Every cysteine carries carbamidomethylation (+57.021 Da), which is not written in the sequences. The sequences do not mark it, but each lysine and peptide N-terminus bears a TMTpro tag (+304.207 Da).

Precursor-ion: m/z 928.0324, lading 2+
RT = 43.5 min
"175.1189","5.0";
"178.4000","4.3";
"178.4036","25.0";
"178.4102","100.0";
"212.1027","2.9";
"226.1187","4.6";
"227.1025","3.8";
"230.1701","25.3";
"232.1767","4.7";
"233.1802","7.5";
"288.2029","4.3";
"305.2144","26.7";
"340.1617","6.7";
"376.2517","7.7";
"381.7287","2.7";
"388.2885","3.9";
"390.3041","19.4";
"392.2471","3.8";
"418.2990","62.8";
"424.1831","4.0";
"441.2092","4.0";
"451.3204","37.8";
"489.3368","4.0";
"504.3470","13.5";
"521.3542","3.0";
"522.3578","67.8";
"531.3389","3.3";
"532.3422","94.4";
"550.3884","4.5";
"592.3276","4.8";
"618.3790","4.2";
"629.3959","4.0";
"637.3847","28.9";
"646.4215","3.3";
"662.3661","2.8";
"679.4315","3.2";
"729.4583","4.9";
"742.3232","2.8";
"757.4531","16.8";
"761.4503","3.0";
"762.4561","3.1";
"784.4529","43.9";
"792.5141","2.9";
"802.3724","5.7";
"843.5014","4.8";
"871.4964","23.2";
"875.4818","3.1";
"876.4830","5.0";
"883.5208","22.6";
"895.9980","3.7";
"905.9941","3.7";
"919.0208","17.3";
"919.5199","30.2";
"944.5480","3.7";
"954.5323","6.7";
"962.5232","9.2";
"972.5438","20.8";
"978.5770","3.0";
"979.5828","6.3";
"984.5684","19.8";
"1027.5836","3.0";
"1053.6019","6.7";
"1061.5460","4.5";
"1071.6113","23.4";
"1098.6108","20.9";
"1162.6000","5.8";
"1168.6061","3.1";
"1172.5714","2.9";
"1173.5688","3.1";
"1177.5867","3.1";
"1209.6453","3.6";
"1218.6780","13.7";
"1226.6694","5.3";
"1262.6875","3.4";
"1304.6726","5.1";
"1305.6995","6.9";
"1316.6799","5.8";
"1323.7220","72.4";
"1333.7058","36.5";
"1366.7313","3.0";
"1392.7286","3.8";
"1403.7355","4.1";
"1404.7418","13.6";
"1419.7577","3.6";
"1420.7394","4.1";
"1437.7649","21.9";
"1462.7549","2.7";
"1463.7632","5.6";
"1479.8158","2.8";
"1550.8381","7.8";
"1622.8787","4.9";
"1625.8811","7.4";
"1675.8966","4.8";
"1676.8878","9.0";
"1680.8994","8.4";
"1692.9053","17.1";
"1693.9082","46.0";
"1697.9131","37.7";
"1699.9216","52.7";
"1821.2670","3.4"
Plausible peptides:
  LNPQNTVFDAK	99%
PTMs: only the fixed ones
Elemental formula: C71[13C]14H137N17[15N]4O24
Error: +0.3 ppm
Backbone bonds with an ion: 10 of 10
Protein: Heat shock 70 kDa protein 1A (HSPA1A, P0DMV8)
Residues: 61-71
Neutral mass: 1854.050 Da
Specificity: one end was not made by the enzyme
Identified fragments: 532.3422 b2, 1323.7220 y9, 522.3578 y2, 418.2990 b1, 784.4529 y4, 451.3204 y1, 1333.7058 b9, 919.5199 parent-NH3++, 637.3847 y3, 305.2144 whole tag, 1071.6113 b7, 871.4964 b5, 883.5208 y5, 1437.7649 y10, 1098.6108 y7, 972.5438 b6, 984.5684 y6, 390.3041 a1, 919.0208 parent-H2O++, 757.4531 b4, 1218.6780 b8, 1404.7418 b10, 504.3470 a2, 1053.6019 b7-H2O, 340.1617 internal-NPQ, 954.5323 b6-H2O, 1316.6799 b9-NH3, 1226.6694 y8, 729.4583 a4, 843.5014 a5, 226.1187 internal-PQ, 1420.7394 y10-NH3, 629.3959 b3, 441.2092 internal-PQNT, 944.5480 a6, 1419.7577 y10-H2O, 1209.6453 y8-NH3, 212.1027 internal-NP, 662.3661 y9++

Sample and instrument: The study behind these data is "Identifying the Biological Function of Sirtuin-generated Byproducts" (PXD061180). The sample analysed here came from Homo sapiens. Sample details: strain: HCT116; material: cell lysate; extract: soluble fraction after 48-58 °C heat gradient; multiplexed treatments: water control, O-acetyl-ADP-ribose, ADP-ribose, nicotinamide, NAD, AMP (1 mM each). Protein cleavage by trypsin. Peptides were fragmented with HCD and the spectra were recorded on Orbitrap Fusion Lumos.